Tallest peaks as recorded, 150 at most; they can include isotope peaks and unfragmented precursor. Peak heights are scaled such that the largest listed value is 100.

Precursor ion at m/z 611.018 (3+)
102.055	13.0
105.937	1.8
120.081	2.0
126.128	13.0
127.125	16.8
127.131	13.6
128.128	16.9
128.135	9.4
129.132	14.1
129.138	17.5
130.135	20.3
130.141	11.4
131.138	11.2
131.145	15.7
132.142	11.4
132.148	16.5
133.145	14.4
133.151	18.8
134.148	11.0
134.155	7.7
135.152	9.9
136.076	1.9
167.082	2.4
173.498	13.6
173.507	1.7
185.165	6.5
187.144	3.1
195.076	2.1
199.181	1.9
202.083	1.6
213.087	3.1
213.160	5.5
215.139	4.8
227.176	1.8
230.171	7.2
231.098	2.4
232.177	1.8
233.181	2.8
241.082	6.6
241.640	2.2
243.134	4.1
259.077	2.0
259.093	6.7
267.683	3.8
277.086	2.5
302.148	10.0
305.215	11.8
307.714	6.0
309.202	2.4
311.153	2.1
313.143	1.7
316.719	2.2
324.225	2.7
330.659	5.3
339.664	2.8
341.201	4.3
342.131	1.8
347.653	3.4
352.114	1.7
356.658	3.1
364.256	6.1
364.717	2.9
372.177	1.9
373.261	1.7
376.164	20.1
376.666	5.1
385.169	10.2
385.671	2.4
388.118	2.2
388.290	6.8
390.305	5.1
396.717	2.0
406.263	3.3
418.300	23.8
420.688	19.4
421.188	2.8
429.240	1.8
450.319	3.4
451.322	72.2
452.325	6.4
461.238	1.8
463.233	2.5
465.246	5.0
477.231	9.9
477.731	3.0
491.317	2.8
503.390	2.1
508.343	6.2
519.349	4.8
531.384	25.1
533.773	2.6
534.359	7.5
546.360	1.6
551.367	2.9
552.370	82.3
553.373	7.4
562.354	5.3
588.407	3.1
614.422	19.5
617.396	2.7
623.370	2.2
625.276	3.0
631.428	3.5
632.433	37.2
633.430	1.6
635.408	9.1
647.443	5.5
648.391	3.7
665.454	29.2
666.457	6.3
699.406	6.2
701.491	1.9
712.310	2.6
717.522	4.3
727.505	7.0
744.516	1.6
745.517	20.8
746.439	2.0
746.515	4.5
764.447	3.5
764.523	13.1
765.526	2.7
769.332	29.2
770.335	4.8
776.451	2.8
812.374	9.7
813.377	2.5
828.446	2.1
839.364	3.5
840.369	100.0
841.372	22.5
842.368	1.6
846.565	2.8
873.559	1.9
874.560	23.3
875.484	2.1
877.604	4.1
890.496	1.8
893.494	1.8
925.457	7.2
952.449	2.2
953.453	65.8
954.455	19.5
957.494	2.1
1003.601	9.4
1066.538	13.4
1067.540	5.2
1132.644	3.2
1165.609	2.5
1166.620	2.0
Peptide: [TMTpro]-LITLEEEM[Oxidation]TK[TMTpro]
Confidence: 0.99
Calculated mass: 1830.0305 Da
Share of listed intensity explained: 50%
Cleavages seen: 9 of 9
Protein match: Protein disulfide-isomerase (P4hb, P09103)
Taxon: Mus musculus
Measured neutral mass: 1830.032 Da
Marked peaks:
552.370: y2
451.322: y1
632.433: b3
531.384: b2
418.300: b1
874.560: b5
745.517: b4
130.135: reporter ion
614.422: b3-H2O
133.151: reporter ion
129.138: reporter ion
128.128: reporter ion
127.125: reporter ion
132.148: reporter ion
131.145: reporter ion
133.145: reporter ion
129.132: reporter ion
127.131: reporter ion
126.128: reporter ion
102.055: imm E
305.215: cleaved tag
130.141: reporter ion
132.142: reporter ion
131.138: reporter ion
134.148: reporter ion
135.152: reporter ion
1003.601: b6
128.135: reporter ion
635.408: y3-CH4SO
134.155: reporter ion
534.359: y2-H2O
553.373: y2 13C
727.505: b4-H2O
452.325: y1 13C
699.406: y3
390.305: a1
746.515: b4 13C
341.201: y3-H2O++
717.522: a4
267.683: y2-H2O++
764.447: y4-CH4SO
1132.644: b7
846.565: a5
503.390: a2
828.446: y4
957.494: y5
372.177: internal LEE
893.494: y5-CH4SO
633.430: b3 13C
Probably mixed in: [TMTpro]-C[Carbamidomethyl]C[Carbamidomethyl]SGAIIVLTK[TMTpro]/3 at m/z 610.68, with b2 625.276, y3 665.454, b3 712.310, y4 764.523, b4 769.332, b5 840.369, y5 877.604, b6 953.453, b7 1066.538, b8 1165.609

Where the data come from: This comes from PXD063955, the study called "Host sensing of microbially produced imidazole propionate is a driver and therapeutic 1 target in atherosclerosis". Taxonomy: Mus musculus. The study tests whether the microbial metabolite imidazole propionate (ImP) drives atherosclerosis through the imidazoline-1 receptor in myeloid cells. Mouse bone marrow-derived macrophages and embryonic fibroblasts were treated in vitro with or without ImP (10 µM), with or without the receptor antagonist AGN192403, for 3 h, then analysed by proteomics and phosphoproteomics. Proteins were proteolysed with trypsin. MS instrument: Orbitrap Fusion | fragmentation: HCD.